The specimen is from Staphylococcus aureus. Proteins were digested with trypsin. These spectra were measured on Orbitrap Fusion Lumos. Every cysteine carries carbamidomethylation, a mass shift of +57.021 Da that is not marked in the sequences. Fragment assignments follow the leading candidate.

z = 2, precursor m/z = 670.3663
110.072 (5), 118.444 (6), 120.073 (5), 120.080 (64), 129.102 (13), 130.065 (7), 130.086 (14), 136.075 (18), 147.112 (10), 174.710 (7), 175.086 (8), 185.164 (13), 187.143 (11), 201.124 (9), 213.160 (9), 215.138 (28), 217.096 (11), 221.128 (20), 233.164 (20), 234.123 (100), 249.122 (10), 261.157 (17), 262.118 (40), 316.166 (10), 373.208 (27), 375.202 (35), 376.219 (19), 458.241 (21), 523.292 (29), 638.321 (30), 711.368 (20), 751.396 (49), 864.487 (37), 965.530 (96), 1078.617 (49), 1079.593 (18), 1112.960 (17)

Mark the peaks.
y1 +K 147.11, y3 +TQ 376.22, y4 +F 523.29, y5 +D 638.32, y6 +L 751.40, y7 +L 864.49, y8 +T 965.53, y9 +L 1078.62, b2 +NF 262.12, b3 +L 375.20, y1-18 129.10, y1-17 130.09, b4-18 458.24, a2 234.12, internal LT-28 187.14, internal LT 215.14, internal FT-28 221.13, internal FL-28 233.16, internal FT 249.12, internal FL 261.16, imm. F 120.08

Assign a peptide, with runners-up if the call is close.
NFLTLLDFTQK
Estimated confidence: very strong

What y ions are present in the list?
y1, y3, y4, y5, y6, y7, y8 and y9.

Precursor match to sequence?
Error in ppm: -0.2 (calculated m/z 670.3665).

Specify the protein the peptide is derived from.
Ornithine carbamoyltransferase (arcB, T1T5Y7), residues 8 to 18.

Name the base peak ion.
m/z: 234.123 | Ion: a2 | Description: the first 2 residues (NF), charge 1+, minus CO